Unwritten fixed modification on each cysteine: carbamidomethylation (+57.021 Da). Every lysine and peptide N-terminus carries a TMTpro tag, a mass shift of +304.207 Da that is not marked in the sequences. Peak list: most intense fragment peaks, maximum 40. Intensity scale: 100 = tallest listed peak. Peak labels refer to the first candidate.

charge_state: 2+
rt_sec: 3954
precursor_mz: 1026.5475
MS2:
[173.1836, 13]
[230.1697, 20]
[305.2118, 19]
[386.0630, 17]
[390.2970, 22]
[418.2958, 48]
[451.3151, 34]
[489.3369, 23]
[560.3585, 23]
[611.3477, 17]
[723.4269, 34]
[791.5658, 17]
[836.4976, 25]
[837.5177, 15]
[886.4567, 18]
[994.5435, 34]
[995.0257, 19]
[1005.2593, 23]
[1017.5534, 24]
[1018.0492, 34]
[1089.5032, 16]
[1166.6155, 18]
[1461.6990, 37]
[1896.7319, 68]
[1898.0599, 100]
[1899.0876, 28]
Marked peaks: 451.3151 y1; 611.3477 y2; 886.4567 y4; 418.2958 b1; 489.3369 b2; 560.3585 b3; 723.4269 b4; 836.4976 b5; 1166.6155 b8; 390.2970 a1; 1017.5534 prec-H2O 2+; 1018.0492 prec-NH3 2+; 305.2118 whole tag
Shortlist:
1. IAAYLQSDQFCK (99%)
Modified residues: only the fixed ones; Elemental formula: C80[13C]14H148N18[15N]4O26S; Calculated mass: 2051.1007 Da; Matched intensity: 45%; Source protein: Glutathione S-transferase Mu 3 (GSTM3, P21266); Precursor neutral mass: 2051.080 Da; Residues whose order the peaks leave open: Q6-D8, Q9-F10

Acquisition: Species in the dataset: Homo sapiens and Bos taurus. Proteins were proteolysed with trypsin. How were the spectra acquired? On Orbitrap Ascend, using HCD.